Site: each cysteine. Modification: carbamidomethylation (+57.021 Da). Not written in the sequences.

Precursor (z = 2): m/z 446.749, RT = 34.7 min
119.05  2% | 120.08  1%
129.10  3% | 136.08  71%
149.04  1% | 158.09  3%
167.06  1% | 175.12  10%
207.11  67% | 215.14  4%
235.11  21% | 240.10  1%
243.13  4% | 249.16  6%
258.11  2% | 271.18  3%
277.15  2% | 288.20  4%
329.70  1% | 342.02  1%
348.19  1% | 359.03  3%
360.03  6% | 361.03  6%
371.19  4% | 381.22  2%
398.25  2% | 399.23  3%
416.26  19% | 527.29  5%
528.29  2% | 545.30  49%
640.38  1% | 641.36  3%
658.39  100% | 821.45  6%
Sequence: AYLQ(deam)QLR
Estimated confidence: very strong
Modified residues: deamidation on Q4 | Elemental formula: C40H65N11O12 | Monoisotopic mass: 891.4814 Da | Share of listed intensity explained: 93% | Cleavages seen: 6 of 6 | From protein: Actin-related protein 2/3 complex subunit 3 (ARPC3, O15145) | Protein positions: 131-137 | Precursor neutral mass: 891.483 Da
What each peak is:
119.05  2% (n/a) | 120.08  1% (n/a)
129.10  3% (n/a) | 136.08  71% (imm Y)
149.04  1% (n/a) | 158.09  3% (y1-NH3)
167.06  1% (n/a) | 175.12  10% (y1)
207.11  67% (a2) | 215.14  4% (internal-LQ(deam)-CO)
235.11  21% (b2) | 240.10  1% (n/a)
243.13  4% (internal-LQ(deam)) | 249.16  6% (internal-YL-CO)
258.11  2% (internal-Q(deam)Q) | 271.18  3% (y2-NH3)
277.15  2% (internal-YL) | 288.20  4% (y2)
329.70  1% (y5(2+)) | 342.02  1% (n/a)
348.19  1% (b3) | 359.03  3% (n/a)
360.03  6% (n/a) | 361.03  6% (n/a)
371.19  4% (internal-LQ(deam)Q) | 381.22  2% (n/a)
398.25  2% (y3-H2O) | 399.23  3% (y3-NH3)
416.26  19% (y3) | 527.29  5% (y4-H2O)
528.29  2% (n/a) | 545.30  49% (y4)
640.38  1% (n/a) | 641.36  3% (y5-NH3)
658.39  100% (y5) | 821.45  6% (y6)

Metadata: Organism: Homo sapiens. The proteins underwent trypsin digestion. Frag. method: HCD.